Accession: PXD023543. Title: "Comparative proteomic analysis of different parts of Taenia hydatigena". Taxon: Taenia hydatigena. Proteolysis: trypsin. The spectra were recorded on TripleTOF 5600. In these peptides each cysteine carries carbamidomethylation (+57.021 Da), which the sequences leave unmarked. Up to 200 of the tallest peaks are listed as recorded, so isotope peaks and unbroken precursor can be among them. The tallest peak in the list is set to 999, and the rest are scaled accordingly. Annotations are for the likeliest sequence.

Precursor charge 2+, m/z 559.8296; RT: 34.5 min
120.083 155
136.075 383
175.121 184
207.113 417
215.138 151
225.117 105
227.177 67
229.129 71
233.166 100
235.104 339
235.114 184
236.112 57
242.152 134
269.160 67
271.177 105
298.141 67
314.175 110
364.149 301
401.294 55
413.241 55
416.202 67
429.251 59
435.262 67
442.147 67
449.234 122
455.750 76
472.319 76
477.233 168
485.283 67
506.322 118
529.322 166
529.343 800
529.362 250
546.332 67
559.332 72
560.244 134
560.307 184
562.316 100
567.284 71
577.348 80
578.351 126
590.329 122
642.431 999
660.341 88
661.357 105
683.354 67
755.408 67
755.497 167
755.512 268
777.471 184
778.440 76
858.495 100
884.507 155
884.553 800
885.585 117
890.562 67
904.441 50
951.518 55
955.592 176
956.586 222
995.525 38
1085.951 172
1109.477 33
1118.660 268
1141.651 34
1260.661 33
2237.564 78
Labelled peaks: 175.121 y_1, 401.294 y_3, 472.319 y_4, 529.343 y_5, 642.431 y_6, 755.512 y_7, 884.553 y_8, 955.592 y_9, 235.104 b_2, 364.149 b_3, 477.233 b_4, 590.329 b_5, 271.177 y_2-17, 207.113 a_2, 1118.660 precursor, 413.241 int(EILG), 136.075 Y immonium
Proposed sequence: YAEILGALIR
Estimated confidence: very high
Calculated mass: 1117.6495 Da
Error: -4.4 ppm
Matched intensity: 52%
Cleavages seen: 8 of 9
Protein: Kinesin-like protein (TcWFU_002909, A0ABR4QJM3)
Residues: 567-576